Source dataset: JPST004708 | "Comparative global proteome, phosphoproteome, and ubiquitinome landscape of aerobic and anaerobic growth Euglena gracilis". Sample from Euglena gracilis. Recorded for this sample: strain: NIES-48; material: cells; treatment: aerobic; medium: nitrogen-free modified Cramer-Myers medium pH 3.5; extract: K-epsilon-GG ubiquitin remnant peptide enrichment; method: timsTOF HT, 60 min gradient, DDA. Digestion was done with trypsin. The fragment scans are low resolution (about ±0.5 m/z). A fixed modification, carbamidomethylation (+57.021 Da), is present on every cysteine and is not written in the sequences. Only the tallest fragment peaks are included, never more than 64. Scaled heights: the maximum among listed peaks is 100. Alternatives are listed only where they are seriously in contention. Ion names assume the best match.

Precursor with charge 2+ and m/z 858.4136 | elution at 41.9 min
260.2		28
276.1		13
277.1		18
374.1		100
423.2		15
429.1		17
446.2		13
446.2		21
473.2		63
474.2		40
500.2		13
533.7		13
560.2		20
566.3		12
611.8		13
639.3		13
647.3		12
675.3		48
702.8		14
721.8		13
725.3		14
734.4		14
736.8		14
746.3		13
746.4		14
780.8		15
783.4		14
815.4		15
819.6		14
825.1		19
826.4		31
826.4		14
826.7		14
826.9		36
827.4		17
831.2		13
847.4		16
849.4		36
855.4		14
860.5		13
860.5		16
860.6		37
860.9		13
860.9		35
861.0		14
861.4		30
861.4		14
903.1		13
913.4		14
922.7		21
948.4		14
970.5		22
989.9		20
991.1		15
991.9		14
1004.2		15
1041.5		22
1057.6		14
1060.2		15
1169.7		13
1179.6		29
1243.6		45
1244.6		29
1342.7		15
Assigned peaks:
260.2 y2 +LK
423.2 y3 +Y
855.4 y7
970.5 y8 +D
1041.5 y9 +A
1243.6 y11 +SD
1342.7 y12 +V
374.1 b3 +PFE
473.2 b4 +V
560.2 b5 +S
675.3 b6 +D
746.4 b7 +A
861.4 b8 +D
647.3 a6
849.4 p-H2O++
1244.6 y11 M+1
Peptide candidates:
  PFEVSDADTM[Oxidation]LAYLK | 99%
Modified residues: oxidation on M10; Chemical formula: C77H118N16O26S; Theoretical neutral mass: 1714.8124 Da; Share of listed intensity explained: 38%; Bonds covered: 8 of 14; Protein: Peroxiredoxin (prx4, W8VMP7); Position in protein: 159-173